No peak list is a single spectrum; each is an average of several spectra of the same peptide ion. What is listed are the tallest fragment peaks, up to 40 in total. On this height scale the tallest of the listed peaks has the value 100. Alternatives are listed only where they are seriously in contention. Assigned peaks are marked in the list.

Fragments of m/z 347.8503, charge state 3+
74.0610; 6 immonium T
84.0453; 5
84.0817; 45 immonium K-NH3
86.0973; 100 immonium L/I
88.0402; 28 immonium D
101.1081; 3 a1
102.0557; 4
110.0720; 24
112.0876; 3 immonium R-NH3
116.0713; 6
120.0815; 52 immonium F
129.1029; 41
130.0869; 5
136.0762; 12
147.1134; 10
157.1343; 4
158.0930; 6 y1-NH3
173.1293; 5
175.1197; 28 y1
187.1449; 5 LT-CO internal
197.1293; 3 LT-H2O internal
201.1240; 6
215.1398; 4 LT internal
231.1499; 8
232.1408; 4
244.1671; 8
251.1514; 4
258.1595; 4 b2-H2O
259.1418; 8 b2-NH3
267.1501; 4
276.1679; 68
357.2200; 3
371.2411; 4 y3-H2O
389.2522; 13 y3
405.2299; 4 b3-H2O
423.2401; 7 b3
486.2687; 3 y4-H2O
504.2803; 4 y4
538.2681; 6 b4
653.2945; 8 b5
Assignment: KFFDDLTR, 0.99
Mods: none; From protein: Chaperone protein DnaJ (dnaJ, P08622); Protein's organism: Escherichia coli; Order not fixed by the main ion series: K1-F3, L6-T7

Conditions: Source organism: Escherichia coli. Fragmented by HCD.